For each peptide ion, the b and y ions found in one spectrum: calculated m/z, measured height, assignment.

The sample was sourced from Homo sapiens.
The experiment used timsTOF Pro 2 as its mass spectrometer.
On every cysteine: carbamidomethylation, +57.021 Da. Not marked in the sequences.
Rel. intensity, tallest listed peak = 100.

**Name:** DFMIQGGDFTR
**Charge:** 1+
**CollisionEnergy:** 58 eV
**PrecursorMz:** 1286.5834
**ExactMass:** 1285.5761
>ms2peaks
> 276.167 <100> "y2"
> 394.143 <53> "b3"
> 423.235 <57> "y3"
> 507.227 <49> "b4"
> 538.262 <83> "y4"
> 595.283 <23> "y5"
> 635.286 <47> "b5"
> 749.329 <47> "b7"
> 780.363 <51> "y7"
> 1011.424 <47> "b9"
> 1171.556 <45> "y10"

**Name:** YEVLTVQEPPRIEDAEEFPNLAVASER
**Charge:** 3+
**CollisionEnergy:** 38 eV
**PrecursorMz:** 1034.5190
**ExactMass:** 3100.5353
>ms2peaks
> 293.113 <64> "b2"
> 391.194 <72> "y3"
> 392.182 <82> "b3"
> 462.231 <69> "y4"
> 478.762 <75> "y9++"
> 505.266 <100> "b4"
> 552.296 <72> "y10++"
> 561.299 <55> "y5"
> 606.313 <61> "b5"
> 632.336 <18> "y6"
> 705.382 <16> "b6"
> 833.440 <67> "b7"
> 870.944 <73> "b15++"
> 935.465 <91> "b16++"
> 956.516 <73> "y9"
> 962.483 <51> "b8"
> 999.986 <84> "b17++"
> 1070.537 <37> "y19++"
> 1073.521 <60> "b18++"
> 1103.584 <63> "y10"
> 1135.058 <46> "y20++"
> 1232.627 <67> "y11"
> 1405.222 <67> "y25++"

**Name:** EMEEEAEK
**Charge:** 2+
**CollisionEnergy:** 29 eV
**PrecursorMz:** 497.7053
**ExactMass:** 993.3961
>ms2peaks
> 261.090 <25> "b2"
> 276.155 <31> "y2"
> 347.193 <70> "y3"
> 390.133 <11> "b3"
> 476.235 <45> "y4"
> 519.176 <16> "b4"
> 605.278 <100> "y5"
> 734.320 <99> "y6"
> 865.361 <31> "y7"

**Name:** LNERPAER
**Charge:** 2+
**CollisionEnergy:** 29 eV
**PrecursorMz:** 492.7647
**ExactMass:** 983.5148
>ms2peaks
> 304.162 <14> "y2"
> 357.177 <12> "b3"
> 375.199 <14> "y3"
> 472.251 <100> "y4"
> 513.278 <27> "b4"
> 628.353 <9> "y5"
> 681.368 <8> "b6"
> 757.395 <3> "y6"
> 810.410 <18> "b7"

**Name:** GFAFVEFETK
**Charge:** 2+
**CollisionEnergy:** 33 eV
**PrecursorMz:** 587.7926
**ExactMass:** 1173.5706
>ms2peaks
> 205.097 <35> "b2"
> 248.160 <23> "y2"
> 276.134 <41> "b3"
> 377.203 <37> "y3"
> 522.271 <7> "b5"
> 524.271 <94> "y4"
> 653.314 <93> "y5"
> 752.383 <100> "y6"
> 899.451 <44> "y7"
> 970.488 <60> "y8"

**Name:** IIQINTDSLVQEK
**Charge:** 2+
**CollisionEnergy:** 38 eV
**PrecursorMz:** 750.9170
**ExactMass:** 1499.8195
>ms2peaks
> 227.175 <25> "b2"
> 276.155 <25> "y2"
> 355.234 <100> "b3"
> 404.214 <22> "y3"
> 468.318 <23> "b4"
> 503.282 <24> "y4"
> 582.361 <14> "b5"
> 616.366 <32> "y5"
> 683.409 <13> "b6"
> 703.398 <12> "y6"
> 798.436 <6> "b7"
> 818.425 <14> "y7"
> 885.468 <25> "b8"
> 919.473 <28> "y8"
> 998.552 <33> "b9"
> 1033.516 <55> "y9"
> 1146.600 <13> "y10"
> 1274.659 <14> "y11"

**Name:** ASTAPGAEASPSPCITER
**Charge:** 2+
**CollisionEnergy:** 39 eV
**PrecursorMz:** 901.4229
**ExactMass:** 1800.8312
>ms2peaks
> 331.161 <65> "b4"
> 405.209 <24> "y3"
> 843.384 <92> "b10"
> 959.461 <100> "y8"
> 1046.494 <22> "y9"
> 1117.531 <49> "y10"
> 1374.632 <41> "y13"

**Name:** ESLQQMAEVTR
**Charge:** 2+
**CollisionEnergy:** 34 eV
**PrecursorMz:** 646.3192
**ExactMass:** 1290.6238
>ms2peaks
> 217.082 <6> "b2"
> 276.167 <11> "y2"
> 330.166 <13> "b3"
> 375.235 <13> "y3"
> 458.225 <5> "b4"
> 504.278 <25> "y4"
> 575.315 <100> "y5"
> 586.283 <11> "b5"
> 706.355 <73> "y6"
> 717.324 <6> "b6"
> 788.361 <1> "b7"
> 834.414 <87> "y7"
> 917.403 <7> "b8"
> 962.472 <26> "y8"
> 1016.472 <3> "b9"
> 1075.556 <5> "y9"
> 1162.589 <5> "y10"

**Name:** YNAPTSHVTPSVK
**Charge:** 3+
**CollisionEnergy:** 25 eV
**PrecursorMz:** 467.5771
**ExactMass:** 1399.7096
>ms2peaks
> 278.114 <21> "b2"
> 349.151 <50> "b3"
> 427.740 <42> "y8++"
> 430.266 <30> "y4"
> 478.264 <20> "y9++"
> 526.790 <96> "y10++"
> 531.314 <37> "y5"
> 562.309 <100> "y11++"
> 619.330 <51> "y12++"
> 630.382 <32> "y6"
> 767.441 <40> "y7"
> 771.342 <27> "b7"
> 854.473 <9> "y8"